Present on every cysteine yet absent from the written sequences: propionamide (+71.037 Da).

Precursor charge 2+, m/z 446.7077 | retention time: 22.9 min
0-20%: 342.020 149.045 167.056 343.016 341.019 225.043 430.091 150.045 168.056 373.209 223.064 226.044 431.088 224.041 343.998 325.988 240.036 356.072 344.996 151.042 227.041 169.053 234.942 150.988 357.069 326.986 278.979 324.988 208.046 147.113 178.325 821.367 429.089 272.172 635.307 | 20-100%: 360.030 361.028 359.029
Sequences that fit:
1. AGEFDPEK, probability 0.90
Molecular formula: C39H57N9O15
Calculated mass: 891.3974 Da
Precursor mass error: +3.8 ppm
Cleavages seen: 4 of 7
Measured neutral mass: 891.401 Da
Peaks accounted for: 373.21 = y3, 147.11 = y1, 821.37 = y7, 635.31 = y5

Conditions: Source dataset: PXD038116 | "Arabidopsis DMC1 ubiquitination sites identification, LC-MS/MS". The sample: organism: Arabidopsis thaliana; material: recombinant DMC1 protein purified from Escherichia coli; treatment: in vitro ubiquitination assay. Proteolysis: trypsin. Acquisition was done on Orbitrap Fusion Lumos.